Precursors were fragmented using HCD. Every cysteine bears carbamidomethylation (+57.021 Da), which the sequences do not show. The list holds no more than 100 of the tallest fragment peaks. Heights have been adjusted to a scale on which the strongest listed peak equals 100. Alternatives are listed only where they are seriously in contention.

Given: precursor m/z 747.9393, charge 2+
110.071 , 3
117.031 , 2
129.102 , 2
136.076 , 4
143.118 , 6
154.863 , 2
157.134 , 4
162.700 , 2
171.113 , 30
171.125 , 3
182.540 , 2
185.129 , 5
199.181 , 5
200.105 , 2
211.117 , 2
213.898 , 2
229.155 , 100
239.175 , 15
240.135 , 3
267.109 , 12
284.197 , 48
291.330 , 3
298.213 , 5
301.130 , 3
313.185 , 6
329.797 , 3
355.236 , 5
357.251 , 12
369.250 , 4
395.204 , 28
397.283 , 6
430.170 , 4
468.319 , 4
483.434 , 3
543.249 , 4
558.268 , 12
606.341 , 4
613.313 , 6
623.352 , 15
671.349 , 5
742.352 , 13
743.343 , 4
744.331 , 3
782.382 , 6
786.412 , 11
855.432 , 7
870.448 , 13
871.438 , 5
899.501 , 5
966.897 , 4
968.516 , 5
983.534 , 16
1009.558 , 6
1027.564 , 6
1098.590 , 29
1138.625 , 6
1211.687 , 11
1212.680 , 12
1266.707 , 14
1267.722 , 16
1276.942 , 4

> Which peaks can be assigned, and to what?
y2 +PL (229.16); y3 +K (357.25); y5 +HE (623.35); y6 +Y (786.41); y7 +L (899.50); y8 +Q (1027.56); y9 +A (1098.59); y10 +L (1211.69); y10++ (606.34); b2 +VA (171.11); b3 +I (284.20); b4 +L (397.28); b5 +A (468.32); b10 (1138.63); b11 +K (1266.71); y8-H2O (1009.56); a2 (143.12); AI-CO internal (157.13); AI internal (185.13); AQ internal (200.11); HE internal (267.11); AIL internal (298.21); YH internal (301.13); LAQ internal (313.19); AILA internal (369.25); HEK internal (395.20); YHE internal (430.17); YHEK internal (558.27); imm H (110.07); imm Y (136.08); y10 isotope (1212.68); b11 isotope (1267.72)

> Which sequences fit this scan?
VAILAQLYHEKPL (0.99)

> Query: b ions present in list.
b2, b3, b4, b5, b10 and b11.